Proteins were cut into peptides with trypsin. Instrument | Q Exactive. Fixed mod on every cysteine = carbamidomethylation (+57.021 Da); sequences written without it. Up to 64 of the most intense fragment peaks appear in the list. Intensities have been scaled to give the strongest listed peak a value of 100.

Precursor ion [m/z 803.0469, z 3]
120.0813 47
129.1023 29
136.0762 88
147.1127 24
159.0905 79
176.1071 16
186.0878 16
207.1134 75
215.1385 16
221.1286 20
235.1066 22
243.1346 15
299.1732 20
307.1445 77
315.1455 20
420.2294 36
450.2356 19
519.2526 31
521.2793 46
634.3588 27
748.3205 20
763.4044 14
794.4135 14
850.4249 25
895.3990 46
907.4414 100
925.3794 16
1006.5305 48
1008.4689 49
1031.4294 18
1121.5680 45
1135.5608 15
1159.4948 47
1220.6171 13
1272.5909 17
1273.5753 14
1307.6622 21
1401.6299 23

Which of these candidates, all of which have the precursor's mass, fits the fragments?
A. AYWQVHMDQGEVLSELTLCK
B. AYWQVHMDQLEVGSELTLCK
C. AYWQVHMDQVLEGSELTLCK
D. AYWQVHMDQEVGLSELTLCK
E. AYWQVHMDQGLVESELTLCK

B: AYWQVHMDQLEVGSELTLCK.

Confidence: 0.99
Labelled peaks:
907.4414,y8
136.0762,imm. Y
159.0905,imm. W
307.1445,y2
207.1134,a2
1006.5305,y9
1159.4948,b9
521.2793,y4
420.2294,y3
129.1023,y1-H2O
634.3588,y5
850.4249,y7
147.1127,y1
1401.6299,b11
235.1066,b2
315.1455,int WQ
1031.4294,b8
1272.5909,b10
215.1385,int LT
243.1346,int LE
1135.5608,y10
763.4044,y6